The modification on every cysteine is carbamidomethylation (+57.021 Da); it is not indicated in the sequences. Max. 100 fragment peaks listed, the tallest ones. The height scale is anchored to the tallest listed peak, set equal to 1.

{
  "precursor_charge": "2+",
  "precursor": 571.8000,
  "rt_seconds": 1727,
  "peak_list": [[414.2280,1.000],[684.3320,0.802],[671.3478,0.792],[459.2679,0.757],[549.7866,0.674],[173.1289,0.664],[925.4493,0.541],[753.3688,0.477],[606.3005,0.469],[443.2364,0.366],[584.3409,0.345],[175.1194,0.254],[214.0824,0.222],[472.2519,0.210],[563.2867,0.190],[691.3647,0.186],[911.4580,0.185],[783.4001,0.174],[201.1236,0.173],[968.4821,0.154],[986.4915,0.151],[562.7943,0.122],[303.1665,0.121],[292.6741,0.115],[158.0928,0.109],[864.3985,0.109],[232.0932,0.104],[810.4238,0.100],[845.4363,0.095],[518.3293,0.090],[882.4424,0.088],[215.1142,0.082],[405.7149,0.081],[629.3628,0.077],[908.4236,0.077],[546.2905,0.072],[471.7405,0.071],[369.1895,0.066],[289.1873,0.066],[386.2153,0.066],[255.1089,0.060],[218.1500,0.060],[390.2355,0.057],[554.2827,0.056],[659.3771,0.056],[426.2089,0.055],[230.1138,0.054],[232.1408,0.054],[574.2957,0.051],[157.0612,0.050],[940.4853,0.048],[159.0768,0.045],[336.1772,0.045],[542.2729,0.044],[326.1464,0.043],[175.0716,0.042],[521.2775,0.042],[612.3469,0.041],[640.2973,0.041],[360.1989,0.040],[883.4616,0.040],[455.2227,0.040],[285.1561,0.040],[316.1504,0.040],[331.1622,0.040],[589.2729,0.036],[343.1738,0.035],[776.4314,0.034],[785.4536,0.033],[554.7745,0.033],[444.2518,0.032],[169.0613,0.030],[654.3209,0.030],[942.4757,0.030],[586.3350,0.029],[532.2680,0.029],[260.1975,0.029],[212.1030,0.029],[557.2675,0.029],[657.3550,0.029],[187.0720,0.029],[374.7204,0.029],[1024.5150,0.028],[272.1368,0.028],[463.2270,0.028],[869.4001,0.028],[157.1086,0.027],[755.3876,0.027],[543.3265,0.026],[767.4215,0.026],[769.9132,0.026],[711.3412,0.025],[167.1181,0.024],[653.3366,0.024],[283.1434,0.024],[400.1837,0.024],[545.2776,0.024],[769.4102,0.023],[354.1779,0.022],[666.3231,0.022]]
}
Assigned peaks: [(175.1194, "y1"), (232.1408, "y2"), (360.1989, "y3"), (459.2679, "y4"), (574.2957, "y5"), (671.3478, "y6"), (336.1772, "y6^2"), (414.2280, "y7^2"), (942.4757, "y8"), (471.7405, "y8^2"), (521.2775, "y9^2"), (201.1236, "b2"), (316.1504, "b3"), (472.2519, "b4"), (285.1561, "b5^2"), (684.3320, "b6"), (783.4001, "b7"), (911.4580, "b8"), (968.4821, "b9"), (157.1086, "y1-18"), (158.0928, "y1-17"), (215.1142, "y2-17"), (343.1738, "y3-17"), (557.2675, "y5-17"), (653.3366, "y6-18"), (654.3209, "y6-17"), (810.4238, "y7-17"), (405.7149, "y7-17^2"), (925.4493, "y8-17"), (463.2270, "y8-17^2"), (1024.5150, "y9-17"), (455.2227, "b4-17"), (666.3231, "b6-18"), (173.1289, "a2"), (883.4616, "a8"), (940.4853, "a9"), (562.7943, "parent-18^2"), (563.2867, "parent-17^2"), (272.1368, "internal DR"), (369.1895, "internal DRP"), (400.1837, "internal DVQG")]
Plausible peptides:
* TVDRPDVQGR 99%
Modifications: none; Error: +1.3 ppm; Explained intensity: 57%; Species: Chlamydomonas reinhardtii; Cleavage: one end was not made by the enzyme

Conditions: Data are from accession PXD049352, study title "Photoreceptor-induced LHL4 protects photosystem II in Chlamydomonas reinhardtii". Material from Chlamydomonas reinhardtii was analysed. Digestion protease: trypsin. Data acquired on Orbitrap Exploris 480.